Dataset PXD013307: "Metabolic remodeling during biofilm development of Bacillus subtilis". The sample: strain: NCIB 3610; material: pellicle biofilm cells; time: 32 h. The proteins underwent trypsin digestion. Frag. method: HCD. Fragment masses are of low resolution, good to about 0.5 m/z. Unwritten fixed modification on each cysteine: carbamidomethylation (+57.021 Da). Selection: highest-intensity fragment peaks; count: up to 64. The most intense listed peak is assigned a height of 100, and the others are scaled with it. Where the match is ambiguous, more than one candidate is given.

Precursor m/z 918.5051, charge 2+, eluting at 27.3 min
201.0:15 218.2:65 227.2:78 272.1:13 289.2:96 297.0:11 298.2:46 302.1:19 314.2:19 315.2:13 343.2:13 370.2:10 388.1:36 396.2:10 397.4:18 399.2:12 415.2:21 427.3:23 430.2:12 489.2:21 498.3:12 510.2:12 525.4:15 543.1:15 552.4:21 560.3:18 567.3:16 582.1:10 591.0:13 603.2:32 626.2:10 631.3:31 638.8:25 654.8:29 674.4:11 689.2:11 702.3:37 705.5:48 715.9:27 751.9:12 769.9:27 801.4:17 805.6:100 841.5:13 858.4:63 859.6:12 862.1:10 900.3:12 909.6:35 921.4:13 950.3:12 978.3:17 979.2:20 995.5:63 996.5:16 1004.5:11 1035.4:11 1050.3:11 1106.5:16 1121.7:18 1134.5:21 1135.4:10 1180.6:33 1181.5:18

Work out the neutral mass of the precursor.
By the relation M = (m/z − 1.00728) × 2, M is 1834.996 Da.

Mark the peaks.
218.2 y2; 289.2 y3; 388.1 y4; 489.2 y5; 560.3 y6; 631.3 y7; 702.3 y8; 801.4 y9; 858.4 y10; 995.5 y11; 498.3 y11++; 1180.6 y13; 591.0 y13++; 705.5 y16++; 769.9 y17++; 805.6 y18++; 862.1 y19++; 227.2 b2; 298.2 b3; 427.3 b4; 1035.4 b11; 1134.5 b12; 603.2 b13++; 272.1 y3-NH3; 370.2 y4-H2O; 510.2 b5-H2O; 567.3 b6-H2O; 399.2 a4; 841.5 b9 or y10-NH3; 909.6 p-H2O++; 859.6 y10 isotope; 996.5 y11 isotope; 1135.4 b12 isotope; 1181.5 y13 isotope

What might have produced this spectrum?
1. IIAETGAGQHGVAAATVAAK - confident, 99%

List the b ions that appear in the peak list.
b2, b3, b4, b11, b12 and b13.

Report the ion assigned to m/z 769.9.
m/z 769.9: y17++, the last 17 residues (ETGAGQHGVAAATVAAK), charge 2+.

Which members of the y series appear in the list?
y2, y3, y4, y5, y6, y7, y8, y9, y10, y11, y13, y16, y17, y18 and y19.